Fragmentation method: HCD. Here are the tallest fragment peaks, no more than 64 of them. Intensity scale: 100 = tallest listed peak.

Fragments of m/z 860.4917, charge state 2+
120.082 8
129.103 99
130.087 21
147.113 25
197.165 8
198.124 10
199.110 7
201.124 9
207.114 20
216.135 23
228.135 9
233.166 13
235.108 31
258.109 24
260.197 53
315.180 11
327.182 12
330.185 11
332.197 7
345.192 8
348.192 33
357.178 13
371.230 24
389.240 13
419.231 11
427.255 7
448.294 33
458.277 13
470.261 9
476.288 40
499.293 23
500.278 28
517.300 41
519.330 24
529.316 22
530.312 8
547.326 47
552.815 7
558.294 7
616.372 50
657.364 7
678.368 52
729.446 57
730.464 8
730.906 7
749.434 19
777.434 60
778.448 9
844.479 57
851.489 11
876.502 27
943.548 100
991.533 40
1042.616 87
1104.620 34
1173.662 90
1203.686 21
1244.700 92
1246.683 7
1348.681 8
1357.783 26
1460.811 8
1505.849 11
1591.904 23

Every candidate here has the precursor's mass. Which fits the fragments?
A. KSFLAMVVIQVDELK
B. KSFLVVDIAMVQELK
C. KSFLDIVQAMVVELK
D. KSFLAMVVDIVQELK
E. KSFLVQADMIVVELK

Candidate D: KSFLAMVVDIVQELK.

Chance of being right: 99%
Interpreted peaks: 120.082 [imm. F], 129.103 [y1-H2O], 130.087 [y1-NH3], 147.113 [y1], 198.124 [b2-H2O], 199.110 [b2-NH3], 207.114 [internal-SF-CO], 216.135 [b2], 228.135 [internal-VQ], 235.108 [internal-SF], 258.109 [internal-QE], 260.197 [y2], 330.185 [internal-MVV], 332.197 [internal-FLA], 345.192 [b3-H2O], 348.192 [internal-SFL], 357.178 [internal-VQE], 371.230 [y3-H2O], 389.240 [y3], 419.231 [internal-SFLA], 427.255 [internal-VVDI], 448.294 [a4], 458.277 [b4-H2O], 470.261 [internal-IVQE], 476.288 [b4], 499.293 [y4-H2O], 500.278 [y4-NH3], 517.300 [y4], 519.330 [a5], 529.316 [b5-H2O], 547.326 [b5], 552.815 [b10++], 616.372 [y5], 657.364 [b12-H2O++], 678.368 [b6], 729.446 [y6], 730.906 [b13++], 777.434 [b7], 844.479 [y7], 851.489 [parent-H2O++], 876.502 [b8], 943.548 [y8], 991.533 [b9], 1042.616 [y9], 1104.620 [b10], 1173.662 [y10], 1203.686 [b11], 1244.700 [y11], 1357.783 [y12], 1591.904 [y14]